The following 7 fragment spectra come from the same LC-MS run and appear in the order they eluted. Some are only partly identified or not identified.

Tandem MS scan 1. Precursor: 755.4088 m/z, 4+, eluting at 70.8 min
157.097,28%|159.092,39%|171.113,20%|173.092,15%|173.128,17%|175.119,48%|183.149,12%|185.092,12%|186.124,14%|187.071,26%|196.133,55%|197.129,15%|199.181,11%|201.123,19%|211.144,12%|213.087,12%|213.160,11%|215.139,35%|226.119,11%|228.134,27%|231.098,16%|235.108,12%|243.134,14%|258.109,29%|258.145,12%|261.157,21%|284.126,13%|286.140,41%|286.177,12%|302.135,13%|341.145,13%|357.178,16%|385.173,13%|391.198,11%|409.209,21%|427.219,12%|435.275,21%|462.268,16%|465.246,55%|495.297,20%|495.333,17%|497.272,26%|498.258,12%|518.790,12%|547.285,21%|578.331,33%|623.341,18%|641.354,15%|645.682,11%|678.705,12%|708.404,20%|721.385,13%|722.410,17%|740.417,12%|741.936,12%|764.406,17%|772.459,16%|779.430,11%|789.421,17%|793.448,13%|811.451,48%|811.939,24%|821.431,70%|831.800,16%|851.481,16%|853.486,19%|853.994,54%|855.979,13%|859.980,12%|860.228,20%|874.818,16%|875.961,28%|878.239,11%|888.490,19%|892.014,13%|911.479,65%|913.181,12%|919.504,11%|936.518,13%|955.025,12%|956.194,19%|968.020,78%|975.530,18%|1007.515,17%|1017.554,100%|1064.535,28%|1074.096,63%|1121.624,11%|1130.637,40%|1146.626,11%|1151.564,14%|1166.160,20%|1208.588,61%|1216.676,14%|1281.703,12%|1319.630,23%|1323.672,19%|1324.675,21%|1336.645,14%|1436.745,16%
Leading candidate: VGEATETALIVLAEK[Carbamidomethyl]LNSFSVNKSGLDR
Probability: 70%
Ion assignments: 157.097 is b2, 175.119 is y1, 258.109 is int GEA, 258.145 is a3, 284.126 is int EAT-H2O, 286.140 is b3, 286.177 is int TAL, 302.135 is int EAT, 357.178 is b4, 547.285 is y5, 645.682 is y17 3+, 678.705 is y18 3+, 789.421 is y7, 875.961 is y15 2+, 888.490 is y8, 911.479 is y16 2+, 968.020 is y17 2+, 975.530 is y9, 1017.554 is y18 2+, 1074.096 is y19 2+, 1121.624 is y20-H2O 2+, 1130.637 is y20 2+, 1166.160 is y21 2+, 1216.676 is y22 2+, 1323.672 is y12, 1324.675 is y12 iso1, 1436.745 is y13

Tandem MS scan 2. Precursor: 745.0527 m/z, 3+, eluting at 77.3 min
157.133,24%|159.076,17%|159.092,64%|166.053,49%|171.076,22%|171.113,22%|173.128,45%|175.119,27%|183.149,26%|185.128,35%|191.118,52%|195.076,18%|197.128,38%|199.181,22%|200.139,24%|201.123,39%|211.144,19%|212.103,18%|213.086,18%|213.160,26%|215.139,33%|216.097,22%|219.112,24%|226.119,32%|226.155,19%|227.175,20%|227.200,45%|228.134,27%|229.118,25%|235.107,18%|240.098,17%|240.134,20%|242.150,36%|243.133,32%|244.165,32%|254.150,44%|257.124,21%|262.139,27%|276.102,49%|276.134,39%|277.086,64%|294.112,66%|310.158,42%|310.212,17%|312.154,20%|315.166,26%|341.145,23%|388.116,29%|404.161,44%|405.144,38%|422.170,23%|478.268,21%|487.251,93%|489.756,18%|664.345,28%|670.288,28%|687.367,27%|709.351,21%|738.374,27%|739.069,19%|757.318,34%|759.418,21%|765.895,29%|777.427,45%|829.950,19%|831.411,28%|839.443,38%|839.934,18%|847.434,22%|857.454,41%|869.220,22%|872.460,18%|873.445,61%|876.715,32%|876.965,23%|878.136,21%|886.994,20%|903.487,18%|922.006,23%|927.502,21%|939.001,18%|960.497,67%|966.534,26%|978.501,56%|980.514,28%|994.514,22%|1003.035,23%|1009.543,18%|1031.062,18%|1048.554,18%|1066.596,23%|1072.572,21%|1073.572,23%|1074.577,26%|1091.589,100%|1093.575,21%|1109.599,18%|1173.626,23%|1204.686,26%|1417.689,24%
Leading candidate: ADKALAMIEDTAKWSLPQDK at M+2
Probability: 99%
Chemical formula: C98H159N25O32S
Explained intensity: 18%
Ion assignments: 159.076 is a2, 159.092 is immonium W, 262.139 is y2, 315.166 is b3, 487.251 is y4, 687.367 is y6, 709.351 is y12 2+, 738.374 is prec-H2O 3+, 765.895 is y13 2+, 831.411 is y14 2+, 873.445 is y7, 1072.572 is y9, 1073.572 is y9 iso1, 1074.577 is y9 iso2, 1173.626 is y10, 1417.689 is y12

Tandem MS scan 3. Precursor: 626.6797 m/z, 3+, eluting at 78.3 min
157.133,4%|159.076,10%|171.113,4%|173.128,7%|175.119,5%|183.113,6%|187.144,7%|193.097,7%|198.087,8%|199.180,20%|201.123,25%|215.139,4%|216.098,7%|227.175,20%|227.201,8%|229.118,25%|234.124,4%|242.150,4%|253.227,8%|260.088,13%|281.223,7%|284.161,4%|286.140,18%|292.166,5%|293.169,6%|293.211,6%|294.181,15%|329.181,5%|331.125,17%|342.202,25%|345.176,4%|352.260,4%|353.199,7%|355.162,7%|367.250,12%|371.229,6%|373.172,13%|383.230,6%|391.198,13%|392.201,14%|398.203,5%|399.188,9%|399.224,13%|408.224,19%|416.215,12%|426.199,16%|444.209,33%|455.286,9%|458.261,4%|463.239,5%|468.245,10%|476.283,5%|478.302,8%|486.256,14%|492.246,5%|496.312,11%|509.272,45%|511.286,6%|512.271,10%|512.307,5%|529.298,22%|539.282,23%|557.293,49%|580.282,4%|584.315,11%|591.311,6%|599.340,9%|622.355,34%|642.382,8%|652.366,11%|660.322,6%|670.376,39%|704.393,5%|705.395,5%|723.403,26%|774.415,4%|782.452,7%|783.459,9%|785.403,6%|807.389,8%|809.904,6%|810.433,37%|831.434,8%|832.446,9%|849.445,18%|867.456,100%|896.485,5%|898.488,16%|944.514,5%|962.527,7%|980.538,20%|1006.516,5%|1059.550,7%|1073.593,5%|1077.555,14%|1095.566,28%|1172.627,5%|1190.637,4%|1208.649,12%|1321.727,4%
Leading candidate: ASGDLIIIDLGSTLTNFK
Probability: 99%
Chemical formula: C84H140N20O28
Explained intensity: 72%
Ion assignments: 159.076 is b2, 171.113 is int LG, 187.144 is int TL-CO, 198.087 is b3-H2O, 199.180 is int LI-CO, 201.123 is int DL-CO, 215.139 is int TL, 216.098 is b3, 227.175 is int LI, 229.118 is int DL, 260.088 is int SGD, 286.140 is int GDL, 294.181 is y2, 329.181 is int LTN, 331.125 is b4, 342.202 is int DLI, 353.199 is y6-H2O 2+, 373.172 is int SGDL, 391.198 is y3-NH3, 399.224 is int GDLI, 408.224 is y3, 416.215 is a5, 426.199 is b5-H2O, 444.209 is b5, 455.286 is int DLII, 492.246 is y4-NH3, 509.272 is y4, 529.298 is a6, 539.282 is b6-H2O, 557.293 is b6, 622.355 is y5, 642.382 is a7, 652.366 is b7-H2O, 670.376 is b7, 705.395 is y6-H2O, 723.403 is y6, 783.459 is b8, 810.433 is y7, 849.445 is y8-H2O, 867.456 is y8, 898.488 is b9, 962.527 is y9-H2O, 980.538 is y9, 1077.555 is y10-H2O, 1095.566 is y10, 1190.637 is y11-H2O, 1208.649 is y11, 1321.727 is y12

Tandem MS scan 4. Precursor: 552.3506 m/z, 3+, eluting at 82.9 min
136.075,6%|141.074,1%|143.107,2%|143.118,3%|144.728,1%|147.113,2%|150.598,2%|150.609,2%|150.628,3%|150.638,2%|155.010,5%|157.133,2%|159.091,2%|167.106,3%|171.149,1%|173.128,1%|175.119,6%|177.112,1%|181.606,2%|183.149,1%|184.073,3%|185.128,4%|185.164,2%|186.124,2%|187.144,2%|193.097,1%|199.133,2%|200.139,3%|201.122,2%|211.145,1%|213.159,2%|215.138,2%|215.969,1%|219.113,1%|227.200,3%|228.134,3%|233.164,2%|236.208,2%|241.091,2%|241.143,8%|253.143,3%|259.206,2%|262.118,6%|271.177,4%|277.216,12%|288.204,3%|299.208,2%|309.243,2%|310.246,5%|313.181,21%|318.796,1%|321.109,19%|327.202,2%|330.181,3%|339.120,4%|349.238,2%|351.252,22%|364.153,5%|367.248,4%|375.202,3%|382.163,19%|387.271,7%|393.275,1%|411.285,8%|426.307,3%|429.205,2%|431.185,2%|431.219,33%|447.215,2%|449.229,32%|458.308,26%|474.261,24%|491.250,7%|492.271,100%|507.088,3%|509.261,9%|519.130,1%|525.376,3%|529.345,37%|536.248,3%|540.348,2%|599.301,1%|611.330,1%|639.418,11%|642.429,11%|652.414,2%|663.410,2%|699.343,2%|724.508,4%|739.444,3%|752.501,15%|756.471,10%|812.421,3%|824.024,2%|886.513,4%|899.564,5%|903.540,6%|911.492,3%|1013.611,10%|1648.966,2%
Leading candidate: KLALVGGIFNLAAVLR
Probability: 99%
Chemical formula: C78H135N21O18
Explained intensity: 27%
Ion assignments: 175.119 is y1, 228.134 is int GGI, 271.177 is y2-NH3, 288.204 is y2, 327.202 is int LVGG, 375.202 is int IFN, 387.271 is y3, 426.307 is b4, 458.308 is y4, 525.376 is b5, 529.345 is y5, 639.418 is b7, 642.429 is y6, 724.508 is a8, 739.444 is y7-NH3, 752.501 is b8, 756.471 is y7, 886.513 is y8-NH3, 899.564 is b9, 903.540 is y8, 1013.611 is b10

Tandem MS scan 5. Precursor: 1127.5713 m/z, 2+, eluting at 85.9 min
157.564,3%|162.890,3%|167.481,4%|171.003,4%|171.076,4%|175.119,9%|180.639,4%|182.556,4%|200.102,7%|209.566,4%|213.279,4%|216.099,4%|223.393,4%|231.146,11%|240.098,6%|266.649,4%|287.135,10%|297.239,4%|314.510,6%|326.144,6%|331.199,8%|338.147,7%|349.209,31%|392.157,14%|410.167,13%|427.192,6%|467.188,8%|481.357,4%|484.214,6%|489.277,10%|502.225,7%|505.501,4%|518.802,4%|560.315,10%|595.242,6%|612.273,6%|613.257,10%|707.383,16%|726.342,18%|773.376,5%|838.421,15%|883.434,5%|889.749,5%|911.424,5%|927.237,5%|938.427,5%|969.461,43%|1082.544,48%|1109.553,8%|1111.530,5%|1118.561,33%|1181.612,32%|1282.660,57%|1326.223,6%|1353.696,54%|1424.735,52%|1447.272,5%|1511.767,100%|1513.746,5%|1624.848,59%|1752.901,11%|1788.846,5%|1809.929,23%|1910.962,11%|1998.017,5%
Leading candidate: QAGSTGQLSAATVIMMFAGSVAR
Probability: 99%
Chemical formula: C95H160N28O31S2
Explained intensity: 75%
Protein: Mannose-P-dolichol utilization defect 1 protein homolog (CG3792, Q9VMW8)
Residues: 173-195
Ion assignments: 175.119 is y1, 200.102 is b2, 216.099 is int AGS, 240.098 is b3-NH3, 287.135 is int TGQ, 326.144 is b4-H2O, 427.192 is b5-H2O, 484.214 is b6-H2O, 489.277 is y5, 502.225 is b6, 560.315 is y6, 612.273 is b7-H2O, 613.257 is b7-NH3, 707.383 is y7, 726.342 is b8-NH3, 838.421 is y8, 969.461 is y9, 1082.544 is y10, 1118.561 is prec-H2O 2+, 1181.612 is y11, 1282.660 is y12, 1353.696 is y13, 1424.735 is y14, 1511.767 is y15, 1624.848 is y16, 1752.901 is y17, 1809.929 is y18, 1910.962 is y19, 1998.017 is y20

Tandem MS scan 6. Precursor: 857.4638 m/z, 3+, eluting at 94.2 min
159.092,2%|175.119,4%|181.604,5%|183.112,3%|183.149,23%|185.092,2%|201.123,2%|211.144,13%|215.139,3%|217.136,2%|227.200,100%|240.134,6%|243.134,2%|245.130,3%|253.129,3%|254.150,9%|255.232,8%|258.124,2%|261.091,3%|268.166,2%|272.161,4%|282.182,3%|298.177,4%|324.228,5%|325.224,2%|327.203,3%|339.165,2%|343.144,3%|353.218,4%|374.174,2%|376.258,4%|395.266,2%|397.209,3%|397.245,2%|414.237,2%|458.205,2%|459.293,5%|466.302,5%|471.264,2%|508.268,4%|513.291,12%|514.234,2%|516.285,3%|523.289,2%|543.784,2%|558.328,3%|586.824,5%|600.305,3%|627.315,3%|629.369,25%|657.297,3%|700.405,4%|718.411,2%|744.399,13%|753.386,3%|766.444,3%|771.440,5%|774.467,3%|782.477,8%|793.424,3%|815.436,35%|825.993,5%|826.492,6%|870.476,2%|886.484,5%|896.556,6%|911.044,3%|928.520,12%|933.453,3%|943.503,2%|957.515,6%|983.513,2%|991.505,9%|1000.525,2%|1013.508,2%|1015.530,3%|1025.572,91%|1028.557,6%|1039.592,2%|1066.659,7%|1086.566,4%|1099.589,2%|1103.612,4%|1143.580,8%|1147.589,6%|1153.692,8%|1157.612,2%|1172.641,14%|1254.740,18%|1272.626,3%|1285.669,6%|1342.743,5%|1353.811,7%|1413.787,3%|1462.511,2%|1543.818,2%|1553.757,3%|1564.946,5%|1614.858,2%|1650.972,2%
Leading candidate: AAPILYAAWAEAGLFPIADLNNLR
Probability: 99%
Chemical formula: C121H184N30O32
Explained intensity: 41%
Protein: transketolase (Tkt, Q9VHN7)
Residues: 77-100
Ion assignments: 159.092 is immonium W, 175.119 is y1, 240.134 is b3, 282.182 is int API, 324.228 is int PIL, 325.224 is a4, 353.218 is b4, 395.266 is int APIL, 397.209 is int PIAD, 458.205 is int AWAE, 466.302 is b5, 513.291 is y9 2+, 516.285 is y4, 558.328 is int PILYA, 586.824 is y10 2+, 629.369 is b6, 700.405 is b7, 744.399 is y6, 771.440 is b8, 815.436 is y7, 928.520 is y8, 957.515 is b9, 1025.572 is y9, 1028.557 is b10, 1172.641 is y10, 1342.743 is y12, 1413.787 is y13

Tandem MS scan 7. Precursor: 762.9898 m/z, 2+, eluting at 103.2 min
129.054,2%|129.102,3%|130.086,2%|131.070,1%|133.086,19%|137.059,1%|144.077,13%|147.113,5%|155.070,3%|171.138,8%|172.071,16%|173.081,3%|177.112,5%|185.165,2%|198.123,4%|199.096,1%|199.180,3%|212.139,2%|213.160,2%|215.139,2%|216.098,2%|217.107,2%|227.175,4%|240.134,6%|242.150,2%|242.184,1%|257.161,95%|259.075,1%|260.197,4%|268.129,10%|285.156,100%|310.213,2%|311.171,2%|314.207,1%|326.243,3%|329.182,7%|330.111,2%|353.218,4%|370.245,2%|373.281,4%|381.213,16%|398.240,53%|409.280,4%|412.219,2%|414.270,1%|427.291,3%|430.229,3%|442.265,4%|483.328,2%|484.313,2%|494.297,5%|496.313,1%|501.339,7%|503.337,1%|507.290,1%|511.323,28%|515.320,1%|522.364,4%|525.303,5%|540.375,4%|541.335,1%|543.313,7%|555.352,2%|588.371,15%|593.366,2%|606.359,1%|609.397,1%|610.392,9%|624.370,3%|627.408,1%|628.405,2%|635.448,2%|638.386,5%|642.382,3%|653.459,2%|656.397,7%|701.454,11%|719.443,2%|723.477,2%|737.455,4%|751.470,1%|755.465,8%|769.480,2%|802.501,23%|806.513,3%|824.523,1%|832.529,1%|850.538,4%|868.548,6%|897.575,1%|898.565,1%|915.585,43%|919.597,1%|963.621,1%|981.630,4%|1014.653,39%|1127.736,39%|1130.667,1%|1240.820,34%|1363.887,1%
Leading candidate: [Carbamidomethyl]-NLLLVITLSQLIK
Probability: 70%
Ion assignments: 129.102 is y1-H2O, 130.086 is y1-NH3, 144.077 is a1, 147.113 is y1, 172.071 is b1, 185.165 is int LV-CO, 199.180 is int LL-CO, 213.160 is int LV, 215.139 is int IT, 216.098 is int SQ, 227.175 is int LL, 242.150 is int QL, 242.184 is y2-H2O, 257.161 is a2, 260.197 is y2, 268.129 is b2-NH3, 285.156 is b2, 311.171 is int LSQ-H2O, 314.207 is int VIT, 326.243 is int LLV, 329.182 is int LSQ, 370.245 is a3, 373.281 is y3, 381.213 is b3-NH3, 398.240 is b3, 427.291 is int LVIT, 430.229 is int TLSQ, 442.265 is int LSQL, 483.328 is y4-H2O, 484.313 is y4-NH3, 494.297 is b4-NH3, 501.339 is y4, 511.323 is b4, 588.371 is y5, 593.366 is b5-NH3, 610.392 is b5, 701.454 is y6, 723.477 is b6, 802.501 is y7, 806.513 is b7-H2O, 824.523 is b7, 897.575 is y8-H2O, 898.565 is y8-NH3, 915.585 is y8, 919.597 is b8-H2O, 1014.653 is y9, 1127.736 is y10, 1240.820 is y11

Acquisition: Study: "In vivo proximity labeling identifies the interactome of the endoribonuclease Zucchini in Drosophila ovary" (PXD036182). Sample species: Drosophila melanogaster. Recorded for this sample: material: ovary; genotype: transgenic Zucchini-TurboID; treatment: bait: Zucchini-TurboID; extract: streptavidin-enriched biotinylated peptides. The sample was digested using trypsin. Tandem mass spectra were obtained on Orbitrap Eclipse by means of HCD fragmentation.